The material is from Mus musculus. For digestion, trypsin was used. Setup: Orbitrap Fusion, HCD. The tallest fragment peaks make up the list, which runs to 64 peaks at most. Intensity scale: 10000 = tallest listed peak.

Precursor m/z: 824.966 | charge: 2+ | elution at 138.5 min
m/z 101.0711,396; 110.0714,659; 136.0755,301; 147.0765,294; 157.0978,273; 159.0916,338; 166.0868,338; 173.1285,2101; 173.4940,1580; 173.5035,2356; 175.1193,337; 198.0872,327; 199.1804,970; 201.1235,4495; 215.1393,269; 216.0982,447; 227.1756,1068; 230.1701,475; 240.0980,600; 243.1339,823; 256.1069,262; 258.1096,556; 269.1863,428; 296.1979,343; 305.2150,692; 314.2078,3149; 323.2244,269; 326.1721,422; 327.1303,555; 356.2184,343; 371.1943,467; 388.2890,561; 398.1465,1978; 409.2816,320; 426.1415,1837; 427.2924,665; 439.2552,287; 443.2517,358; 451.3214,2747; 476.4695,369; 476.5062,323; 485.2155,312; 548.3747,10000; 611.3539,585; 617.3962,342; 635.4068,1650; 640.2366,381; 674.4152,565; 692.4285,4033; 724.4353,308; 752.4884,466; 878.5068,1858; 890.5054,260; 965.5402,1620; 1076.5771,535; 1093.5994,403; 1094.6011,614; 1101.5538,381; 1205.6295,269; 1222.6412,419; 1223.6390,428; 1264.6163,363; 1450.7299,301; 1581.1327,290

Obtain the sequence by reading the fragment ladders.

For the precursor at m/z 824.966 in charge state 2+, the neutral mass is 1647.917 Da.

In the y series, reading runs from the C-terminus and begins at water plus a proton (19.018):
y1 451.3214: +432.3036 = K(+304.21)
y2 548.3747: +97.0533 = P
y3 635.4068: +87.0321 = S
y4 692.4285: +57.0217 = G
y5 878.5068: +186.0783 = W
y6 965.5402: +87.0334 = S
y7 1093.5994: +128.0592 = Q
y8 1222.6412: +129.0418 = E
From the last y ion up to MH+: 426.28 = a gap (residues unknown)

Start at 1.007 (a proton) and follow the b series from the N-terminus:
b2 201.1235: +200.1162 = a gap that could be L/I + S, or T + V
b3 314.2078: +113.0843 = L/I
b4 427.2924: +113.0846 = L/I
b? 1101.5538: +674.2614 = a gap (residues unknown)
Going from the last b ion to the whole peptide (MH+ minus water): 529.36 = a gap that could be K(+304.21) + P

Result: <200.1162>LLEQSWGSPK[TMTpro], incomplete where a mass is shown. L = Leu or Ile.

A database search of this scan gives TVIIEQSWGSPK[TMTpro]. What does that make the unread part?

The gap of 200.1162 is TV, calculated 200.116.
The peptide's calculated mass is 1647.916 Da.

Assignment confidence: very high
Ion assignments:
y1: 451.3214
y2: 548.3747
y3: 635.4068
y4: 692.4285
y5: 878.5068
y6: 965.5402
y7: 1093.5994
y8: 1222.6412
b2: 201.1235
b3: 314.2078
b4: 427.2924
b10: 1101.5538
y3-H2O: 617.3962
y4-H2O: 674.4152
y7-NH3: 1076.5771
b3-H2O: 296.1979
b4-H2O: 409.2816
a2: 173.1285
internal QS-H2O: 198.0872
internal II-CO: 199.1804
internal IE-CO: 215.1393
internal QS: 216.0982
internal II: 227.1756
internal EQ-H2O: 240.0980
internal IE: 243.1339
internal EQ: 258.1096
internal IIE: 356.2184
internal IEQ: 371.1943
imm Q: 101.0711
imm W: 159.0916
whole tag: 305.2150
y8 iso1: 1223.6390